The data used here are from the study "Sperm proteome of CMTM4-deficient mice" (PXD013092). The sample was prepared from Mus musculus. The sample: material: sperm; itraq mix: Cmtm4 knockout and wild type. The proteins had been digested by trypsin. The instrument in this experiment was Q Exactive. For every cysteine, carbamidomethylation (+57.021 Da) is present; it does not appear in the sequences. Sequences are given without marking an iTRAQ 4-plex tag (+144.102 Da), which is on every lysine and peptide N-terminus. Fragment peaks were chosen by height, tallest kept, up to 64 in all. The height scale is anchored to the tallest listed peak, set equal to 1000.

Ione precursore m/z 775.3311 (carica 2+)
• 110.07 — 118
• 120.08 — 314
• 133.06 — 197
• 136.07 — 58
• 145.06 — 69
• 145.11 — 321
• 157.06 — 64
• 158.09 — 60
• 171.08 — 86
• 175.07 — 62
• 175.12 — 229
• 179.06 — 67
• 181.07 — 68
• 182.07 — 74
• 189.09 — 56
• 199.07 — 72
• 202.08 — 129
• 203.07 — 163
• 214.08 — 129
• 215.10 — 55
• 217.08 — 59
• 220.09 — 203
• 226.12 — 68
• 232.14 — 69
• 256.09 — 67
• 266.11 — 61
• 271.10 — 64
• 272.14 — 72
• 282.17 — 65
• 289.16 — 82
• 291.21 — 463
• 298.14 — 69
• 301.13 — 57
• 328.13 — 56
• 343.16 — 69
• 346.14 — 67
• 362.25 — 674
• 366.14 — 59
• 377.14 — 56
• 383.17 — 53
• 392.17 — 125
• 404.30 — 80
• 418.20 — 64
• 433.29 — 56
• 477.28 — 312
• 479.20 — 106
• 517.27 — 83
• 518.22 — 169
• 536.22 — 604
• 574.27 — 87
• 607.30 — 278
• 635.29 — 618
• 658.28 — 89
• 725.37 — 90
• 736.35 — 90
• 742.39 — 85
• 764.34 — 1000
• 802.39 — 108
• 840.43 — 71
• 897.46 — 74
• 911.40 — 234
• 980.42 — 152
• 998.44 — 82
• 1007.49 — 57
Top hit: SCSGVEFSTSGSSN (near certain, 99%)
Modifications: only the fixed ones | Elemental formula: C58[13C]3H96N17[15N]O27S | Calculated mass: 1548.6484 Da | Cleavages seen: 10 of 13 | Stretches of unproven order: T9-S12
Peaks accounted for: 120.08 -> imm. F; 133.06 -> y1; 145.06 -> internal SG; 145.11 -> tag ion; 157.06 -> internal SS-H2O; 171.08 -> internal ST-H2O; 175.07 -> internal SS; 189.09 -> internal ST; 202.08 -> y2-H2O; 203.07 -> y2-NH3; 220.09 -> y2; 232.14 -> b1; 346.14 -> y4-H2O; 392.17 -> b2; 479.20 -> b3; 518.22 -> b4-H2O; 536.22 -> b4; 607.30 -> a5; 635.29 -> b5; 736.35 -> a6; 764.34 -> b6; 911.40 -> b7; 980.42 -> b8-H2O; 998.44 -> b8